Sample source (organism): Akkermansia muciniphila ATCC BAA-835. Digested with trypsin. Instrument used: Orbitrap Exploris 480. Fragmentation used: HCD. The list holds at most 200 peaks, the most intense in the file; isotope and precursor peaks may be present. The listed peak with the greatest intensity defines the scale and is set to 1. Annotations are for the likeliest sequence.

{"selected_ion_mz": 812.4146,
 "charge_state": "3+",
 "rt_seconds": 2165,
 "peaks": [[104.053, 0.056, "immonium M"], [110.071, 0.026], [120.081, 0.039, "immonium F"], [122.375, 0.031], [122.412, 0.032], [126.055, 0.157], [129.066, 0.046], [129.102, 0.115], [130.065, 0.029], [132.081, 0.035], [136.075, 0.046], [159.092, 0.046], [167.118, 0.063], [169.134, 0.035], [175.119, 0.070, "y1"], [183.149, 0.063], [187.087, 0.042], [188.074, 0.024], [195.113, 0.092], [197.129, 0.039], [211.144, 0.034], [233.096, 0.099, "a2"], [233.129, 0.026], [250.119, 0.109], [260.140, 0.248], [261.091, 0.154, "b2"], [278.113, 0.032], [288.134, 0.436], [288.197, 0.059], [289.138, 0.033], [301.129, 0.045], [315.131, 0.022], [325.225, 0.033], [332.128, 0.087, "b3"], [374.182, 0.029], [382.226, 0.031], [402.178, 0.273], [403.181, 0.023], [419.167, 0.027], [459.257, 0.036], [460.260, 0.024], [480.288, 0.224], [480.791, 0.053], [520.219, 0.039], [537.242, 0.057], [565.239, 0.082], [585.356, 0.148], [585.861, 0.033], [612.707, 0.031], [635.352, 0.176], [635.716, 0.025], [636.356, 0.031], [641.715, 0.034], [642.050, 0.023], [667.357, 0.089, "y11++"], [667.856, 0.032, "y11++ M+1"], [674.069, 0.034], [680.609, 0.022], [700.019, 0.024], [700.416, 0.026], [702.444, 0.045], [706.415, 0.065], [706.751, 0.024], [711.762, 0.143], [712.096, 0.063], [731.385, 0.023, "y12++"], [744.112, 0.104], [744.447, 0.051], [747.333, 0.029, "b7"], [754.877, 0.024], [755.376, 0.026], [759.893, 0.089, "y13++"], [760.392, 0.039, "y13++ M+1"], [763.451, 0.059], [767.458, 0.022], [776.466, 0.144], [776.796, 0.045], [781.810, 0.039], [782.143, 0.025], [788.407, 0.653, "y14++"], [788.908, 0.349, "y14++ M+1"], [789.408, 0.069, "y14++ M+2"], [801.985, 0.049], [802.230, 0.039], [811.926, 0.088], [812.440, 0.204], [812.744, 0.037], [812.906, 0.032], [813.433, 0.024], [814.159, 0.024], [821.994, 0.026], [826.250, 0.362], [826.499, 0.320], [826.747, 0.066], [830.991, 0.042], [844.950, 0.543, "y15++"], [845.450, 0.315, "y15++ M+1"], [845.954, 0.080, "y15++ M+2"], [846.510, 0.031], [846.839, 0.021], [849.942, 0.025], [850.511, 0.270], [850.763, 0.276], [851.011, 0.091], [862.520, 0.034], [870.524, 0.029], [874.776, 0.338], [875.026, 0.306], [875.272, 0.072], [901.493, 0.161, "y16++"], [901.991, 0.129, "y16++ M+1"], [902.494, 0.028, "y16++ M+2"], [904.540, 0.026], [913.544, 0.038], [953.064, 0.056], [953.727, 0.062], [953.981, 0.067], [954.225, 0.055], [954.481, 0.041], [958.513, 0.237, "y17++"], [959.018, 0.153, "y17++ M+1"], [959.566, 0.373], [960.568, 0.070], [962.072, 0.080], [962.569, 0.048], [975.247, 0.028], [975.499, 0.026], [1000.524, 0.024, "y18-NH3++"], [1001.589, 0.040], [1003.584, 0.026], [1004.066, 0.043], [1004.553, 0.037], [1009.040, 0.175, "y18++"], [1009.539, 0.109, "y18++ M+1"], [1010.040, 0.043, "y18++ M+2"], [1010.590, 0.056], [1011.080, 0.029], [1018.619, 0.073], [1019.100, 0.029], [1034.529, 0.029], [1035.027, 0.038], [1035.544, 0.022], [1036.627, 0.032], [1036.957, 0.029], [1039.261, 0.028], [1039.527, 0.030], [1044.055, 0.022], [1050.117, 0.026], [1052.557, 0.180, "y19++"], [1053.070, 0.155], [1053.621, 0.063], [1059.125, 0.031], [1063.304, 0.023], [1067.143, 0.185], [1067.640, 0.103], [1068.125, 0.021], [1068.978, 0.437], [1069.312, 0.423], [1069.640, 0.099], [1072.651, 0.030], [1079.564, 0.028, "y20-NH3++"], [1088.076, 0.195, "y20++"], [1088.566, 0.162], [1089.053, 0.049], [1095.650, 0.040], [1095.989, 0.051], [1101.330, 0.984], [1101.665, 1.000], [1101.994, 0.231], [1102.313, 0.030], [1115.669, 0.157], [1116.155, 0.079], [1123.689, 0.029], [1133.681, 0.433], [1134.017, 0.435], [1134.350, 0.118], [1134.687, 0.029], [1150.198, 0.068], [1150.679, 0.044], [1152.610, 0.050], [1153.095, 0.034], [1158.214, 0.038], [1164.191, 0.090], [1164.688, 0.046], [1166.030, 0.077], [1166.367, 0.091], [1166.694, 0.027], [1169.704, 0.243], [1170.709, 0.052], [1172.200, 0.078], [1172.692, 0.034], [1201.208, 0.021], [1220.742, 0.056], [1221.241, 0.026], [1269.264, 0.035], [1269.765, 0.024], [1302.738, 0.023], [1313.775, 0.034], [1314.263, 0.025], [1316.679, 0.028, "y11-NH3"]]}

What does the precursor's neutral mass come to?
2434.222 Da. Working: subtract the proton mass 1.00728 from the m/z, then multiply by 3.

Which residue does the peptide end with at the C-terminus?
Arginine, symbol R.

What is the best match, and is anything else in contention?
MEASTNLIGGQPFSIANMREIR
Confidence in the match: near certain
Looks chimeric with: TWNYPPPPVIIRPQPPPPRPVPPSPIPLPVKPSLYR/5 at m/z 812.87, with b2 288.134, b3 402.178, b4 565.239, y5 635.352, y6 763.451, y7 862.520, y8 959.566, y9 1072.651, y10 1169.704